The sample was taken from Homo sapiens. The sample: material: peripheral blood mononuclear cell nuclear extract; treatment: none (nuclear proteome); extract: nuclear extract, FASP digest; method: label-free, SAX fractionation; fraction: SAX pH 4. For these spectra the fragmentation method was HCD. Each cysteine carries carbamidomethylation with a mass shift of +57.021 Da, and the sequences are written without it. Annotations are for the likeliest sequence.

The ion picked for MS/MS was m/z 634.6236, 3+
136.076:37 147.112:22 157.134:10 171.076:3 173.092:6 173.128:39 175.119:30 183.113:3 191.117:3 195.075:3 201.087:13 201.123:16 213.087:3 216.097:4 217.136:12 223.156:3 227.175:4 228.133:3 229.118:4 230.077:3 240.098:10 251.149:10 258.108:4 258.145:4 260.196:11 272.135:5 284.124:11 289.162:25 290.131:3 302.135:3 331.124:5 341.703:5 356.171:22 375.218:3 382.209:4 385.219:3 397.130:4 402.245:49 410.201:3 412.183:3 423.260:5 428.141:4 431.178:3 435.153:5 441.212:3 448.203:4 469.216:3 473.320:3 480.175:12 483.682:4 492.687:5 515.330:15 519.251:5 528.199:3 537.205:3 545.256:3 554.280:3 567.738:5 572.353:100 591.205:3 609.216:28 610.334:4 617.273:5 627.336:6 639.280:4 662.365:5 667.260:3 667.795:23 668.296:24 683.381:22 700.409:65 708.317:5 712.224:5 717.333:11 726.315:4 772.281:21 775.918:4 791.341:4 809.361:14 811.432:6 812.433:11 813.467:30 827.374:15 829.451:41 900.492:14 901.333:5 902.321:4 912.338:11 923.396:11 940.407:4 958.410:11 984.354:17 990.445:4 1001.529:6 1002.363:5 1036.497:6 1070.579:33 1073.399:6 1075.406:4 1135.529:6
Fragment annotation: 572.353 y5, 700.409 y6, 402.245 y3, 829.451 y7, 136.076 imm(Y), 175.119 y1, 289.162 y2, 683.381 y6-17, 515.330 y4, 900.492 y8, 284.124 ETA-18 internal, 812.433 y7-17, 1001.529 y9, 811.432 y7-18, 492.687 b7-18^2, 901.333 b6, 272.135 y2-17, 431.178 ETAE internal, 385.219 y3-17, 302.135 ETA internal
Best match: [Acetyl]-KYCDYETAEQGLLNR (0.85) or anything else (0.15)
PTMs: acetylation on the N-terminus; Theoretical neutral mass: 1900.8625 Da; Share of listed intensity explained: 41%; Cleavages seen: 9 of 14; Protein: Zinc finger protein 711 (ZNF711, Q9Y462); Taxon: Homo sapiens; Residues whose order the peaks leave open: K1-E6